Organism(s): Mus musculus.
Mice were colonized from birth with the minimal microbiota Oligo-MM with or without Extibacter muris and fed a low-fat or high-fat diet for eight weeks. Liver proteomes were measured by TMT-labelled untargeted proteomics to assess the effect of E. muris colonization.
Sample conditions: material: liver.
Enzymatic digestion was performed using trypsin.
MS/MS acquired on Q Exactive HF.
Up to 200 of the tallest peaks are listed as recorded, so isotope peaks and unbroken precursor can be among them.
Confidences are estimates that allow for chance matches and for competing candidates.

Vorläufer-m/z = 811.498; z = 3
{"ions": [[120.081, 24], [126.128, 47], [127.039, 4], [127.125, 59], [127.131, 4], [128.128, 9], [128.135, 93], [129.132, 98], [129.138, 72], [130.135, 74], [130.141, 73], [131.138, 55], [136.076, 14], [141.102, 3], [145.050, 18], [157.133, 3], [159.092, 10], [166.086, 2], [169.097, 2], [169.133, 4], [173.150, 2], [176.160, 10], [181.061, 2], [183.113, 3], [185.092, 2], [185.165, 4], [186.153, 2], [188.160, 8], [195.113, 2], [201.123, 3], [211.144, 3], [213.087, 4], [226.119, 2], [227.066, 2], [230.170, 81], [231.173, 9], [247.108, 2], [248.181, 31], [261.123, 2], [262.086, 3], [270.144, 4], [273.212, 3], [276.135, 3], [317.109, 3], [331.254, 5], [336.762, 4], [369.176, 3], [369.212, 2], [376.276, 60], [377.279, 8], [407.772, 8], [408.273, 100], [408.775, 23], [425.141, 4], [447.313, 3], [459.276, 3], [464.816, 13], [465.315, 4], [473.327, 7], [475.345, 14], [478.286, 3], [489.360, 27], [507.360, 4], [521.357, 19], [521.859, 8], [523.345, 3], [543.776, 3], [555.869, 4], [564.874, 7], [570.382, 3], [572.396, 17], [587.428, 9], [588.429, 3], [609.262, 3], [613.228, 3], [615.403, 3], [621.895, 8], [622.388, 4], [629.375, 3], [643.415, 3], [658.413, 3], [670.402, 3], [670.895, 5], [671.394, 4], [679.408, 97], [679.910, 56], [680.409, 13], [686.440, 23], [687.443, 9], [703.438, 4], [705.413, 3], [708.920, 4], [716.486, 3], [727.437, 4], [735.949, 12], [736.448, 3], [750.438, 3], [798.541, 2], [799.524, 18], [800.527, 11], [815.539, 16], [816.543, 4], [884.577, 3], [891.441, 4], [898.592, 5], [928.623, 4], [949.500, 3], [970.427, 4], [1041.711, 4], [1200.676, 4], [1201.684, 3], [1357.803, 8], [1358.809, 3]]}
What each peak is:
y1	376.28
y2	489.36
y4	750.44
b1	587.43
b3	815.54
b3^2+	408.27
b4	928.62
b4^2+	464.82
b5	1041.71
b5^2+	521.36
b6^2+	564.87
b7^2+	621.90
b8	1357.80
b8^2+	679.41
b9^2+	735.95
y3-64	572.40
y4-64	686.44
y5-64	799.52
y6-64	898.59
b6-18^2+	555.87
b8-18^2+	670.40
b8-17^2+	670.90
b9-17^2+	727.44
internal LS-18	183.11
internal LS	201.12
internal NM[Oxidation]	262.09
internal SND	317.11
cleaved tag	230.17
reporter ion	126.13
reporter ion	127.13
reporter ion	127.13
reporter ion	128.13
reporter ion	128.14
reporter ion	129.13
reporter ion	129.14
reporter ion	130.14
reporter ion	130.14
reporter ion	131.14
cleaved tag 13C	231.17
y1 13C	377.28
b3^2+ 13C	408.78
b4^2+ 13C	465.32
b5^2+ 13C	521.86
b1 13C	588.43
b8-17^2+ 13C	671.39
b8^2+ 13C	679.91
b8^2+ 13C2	680.41
y4-64 13C	687.44
b9^2+ 13C	736.45
y5-64 13C	800.53
b3 13C	816.54
b8 13C	1358.81
Proposed peptide: [TMT6plex]-K[TMT6plex]LDILSNDLVINM[Oxidation]LK[TMT6plex] [99%]
Modified residues: a TMT 6/10/11-plex tag on the N-terminus, a TMT 6/10/11-plex tag on K1, oxidation on M13 and a TMT 6/10/11-plex tag on K15
Molecular formula: C101[13C]12H197N22[15N]3O30S
Monoisotopic mass: 2431.4693 Da
Intensity explained: 81%
Bond coverage: 11 of 14
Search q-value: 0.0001
Observed mass: 2431.472 Da